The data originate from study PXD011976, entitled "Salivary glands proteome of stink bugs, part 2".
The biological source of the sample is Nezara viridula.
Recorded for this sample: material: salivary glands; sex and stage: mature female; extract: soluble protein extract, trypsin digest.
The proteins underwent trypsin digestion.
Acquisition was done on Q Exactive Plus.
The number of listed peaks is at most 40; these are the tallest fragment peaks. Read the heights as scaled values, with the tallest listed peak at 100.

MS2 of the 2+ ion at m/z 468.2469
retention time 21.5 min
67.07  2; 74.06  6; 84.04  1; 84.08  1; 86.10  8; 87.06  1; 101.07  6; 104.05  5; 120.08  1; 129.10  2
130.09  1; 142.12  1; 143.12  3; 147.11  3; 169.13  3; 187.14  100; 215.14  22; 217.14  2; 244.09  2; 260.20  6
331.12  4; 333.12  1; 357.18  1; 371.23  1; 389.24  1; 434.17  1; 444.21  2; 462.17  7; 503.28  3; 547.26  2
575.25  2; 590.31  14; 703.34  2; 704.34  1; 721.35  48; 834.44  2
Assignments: {"a2": 187.14, "y6": 721.35, "b2": 215.14, "y5": 590.31, "L/I immonium": 86.10, "int. MSNE": 462.17, "a1": 74.06, "y2": 260.20, "M immonium": 104.05, "int. SNE": 331.12, "y1": 147.11, "y4": 503.28, "int. NE": 244.09, "y7": 834.44, "y1-18": 129.10, "int. SNEL": 444.21, "y6-18": 703.34, "b5": 547.26, "int. MSN": 333.12, "E-18 immonium": 84.04, "int. NEL": 357.18, "K-17 immonium": 84.08, "y3": 389.24, "y3-18": 371.23, "y1-17": 130.09, "N immonium": 87.06}
Call: TLMSNELK
Reliability: firm
Could also be: none in contention
Theoretical neutral mass: 934.4794 Da; Precursor mass error: -0.1 ppm; Share of listed intensity explained: 92%; Bond coverage: 7 of 7; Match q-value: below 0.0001; Source protein: Neuropeptide (NEZAVI_LOCUS15863, A0A9P0HVU8); Location: 70-77; Species: Nezara viridula